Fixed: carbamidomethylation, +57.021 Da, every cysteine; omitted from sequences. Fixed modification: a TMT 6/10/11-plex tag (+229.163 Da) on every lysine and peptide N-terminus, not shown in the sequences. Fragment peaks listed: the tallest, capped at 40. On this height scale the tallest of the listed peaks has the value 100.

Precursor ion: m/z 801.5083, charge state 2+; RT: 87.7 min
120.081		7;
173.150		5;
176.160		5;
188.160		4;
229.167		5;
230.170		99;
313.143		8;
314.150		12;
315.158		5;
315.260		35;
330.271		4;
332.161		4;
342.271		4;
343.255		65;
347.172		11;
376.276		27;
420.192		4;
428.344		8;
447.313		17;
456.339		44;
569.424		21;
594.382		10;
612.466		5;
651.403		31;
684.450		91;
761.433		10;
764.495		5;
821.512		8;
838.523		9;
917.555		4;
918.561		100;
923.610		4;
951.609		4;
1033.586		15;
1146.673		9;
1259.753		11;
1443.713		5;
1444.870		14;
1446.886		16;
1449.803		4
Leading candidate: IILDPGIGFAK, 99%
Mods: only the fixed ones
Monoisotopic mass: 1600.9958 Da
Mass error: +3.9 ppm
Order not shown by the fragments: none
Annotated peaks:
120.081		7 (Imm-F);
173.150		5 (none);
176.160		5 (none);
188.160		4 (none);
229.167		5 (none);
230.170		99 (whole tag);
313.143		8 (none);
314.150		12 (none);
315.158		5 (none);
315.260		35 (a1);
330.271		4 (none);
332.161		4 (none);
342.271		4 (none);
343.255		65 (b1);
347.172		11 (none);
376.276		27 (y1);
420.192		4 (none);
428.344		8 (a2);
447.313		17 (y2);
456.339		44 (b2);
569.424		21 (b3);
594.382		10 (y3);
612.466		5 (none);
651.403		31 (y4);
684.450		91 (b4);
761.433		10 (none);
764.495		5 (none);
821.512		8 (y6);
838.523		9 (b6);
917.555		4 (none);
918.561		100 (y7);
923.610		4 (a7);
951.609		4 (b7);
1033.586		15 (y8);
1146.673		9 (y9);
1259.753		11 (y10);
1443.713		5 (none);
1444.870		14 (none);
1446.886		16 (none);
1449.803		4 (none)

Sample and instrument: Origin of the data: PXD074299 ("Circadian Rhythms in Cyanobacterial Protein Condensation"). The specimen is from Synechococcus elongatus PCC 7942 = FACHB-805. Pellet and supernatant proteins chloroform-methanol extracted, trypsin digested, TMT labelled and fractionated; nano C18 Reprosil column, 180 min ACN gradient, Orbitrap Fusion Lumos DDA top20 HCD. Cleaved with trypsin. Fragmentation by HCD; spectra measured on Orbitrap Fusion Lumos.